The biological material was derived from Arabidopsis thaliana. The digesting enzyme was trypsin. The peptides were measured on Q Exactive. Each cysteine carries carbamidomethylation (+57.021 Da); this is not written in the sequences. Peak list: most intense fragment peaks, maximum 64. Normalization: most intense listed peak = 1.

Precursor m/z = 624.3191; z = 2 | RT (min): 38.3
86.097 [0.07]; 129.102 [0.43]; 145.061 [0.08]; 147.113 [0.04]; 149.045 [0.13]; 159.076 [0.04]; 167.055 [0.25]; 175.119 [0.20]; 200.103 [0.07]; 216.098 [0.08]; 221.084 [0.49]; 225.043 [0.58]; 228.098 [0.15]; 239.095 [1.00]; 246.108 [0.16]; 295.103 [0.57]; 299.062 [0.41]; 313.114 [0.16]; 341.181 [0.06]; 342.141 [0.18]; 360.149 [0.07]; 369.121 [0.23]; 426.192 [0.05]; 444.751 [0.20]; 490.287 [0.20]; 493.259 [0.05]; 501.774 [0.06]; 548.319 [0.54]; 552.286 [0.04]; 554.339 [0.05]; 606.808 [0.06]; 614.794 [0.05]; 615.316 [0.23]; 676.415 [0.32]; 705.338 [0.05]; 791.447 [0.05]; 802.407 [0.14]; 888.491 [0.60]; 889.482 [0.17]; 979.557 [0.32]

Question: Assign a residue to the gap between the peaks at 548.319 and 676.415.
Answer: The separation is 128.096, consistent with lysine (K) at residue mass 128.095.

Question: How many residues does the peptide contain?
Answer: Length: 11 residues.

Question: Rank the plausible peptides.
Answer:
#1 SGTNPDKPYLR - 90%

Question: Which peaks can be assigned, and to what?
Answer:
* 86.097 = L/I immonium
* 145.061 = b2
* 175.119 = y1
* 228.098 = b3-H2O
* 246.108 = b3
* 341.181 = internal PDK
* 342.141 = b4-H2O
* 360.149 = b4
* 444.751 = y7^2+
* 493.259 = y8-NH3^2+
* 501.774 = y8^2+
* 548.319 = y4
* 615.316 = precursor-H2O^2+
* 676.415 = y5
* 791.447 = y6
* 888.491 = y7

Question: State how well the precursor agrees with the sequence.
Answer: Expected m/z 624.3226; deviation -5.6 ppm.

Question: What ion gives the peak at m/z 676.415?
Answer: At m/z 676.415 the ion is y5, which denotes the last 5 residues (KPYLR), charge 1+.

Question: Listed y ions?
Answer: y1, y4, y5, y6, y7 and y8.

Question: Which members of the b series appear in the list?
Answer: b2, b3 and b4.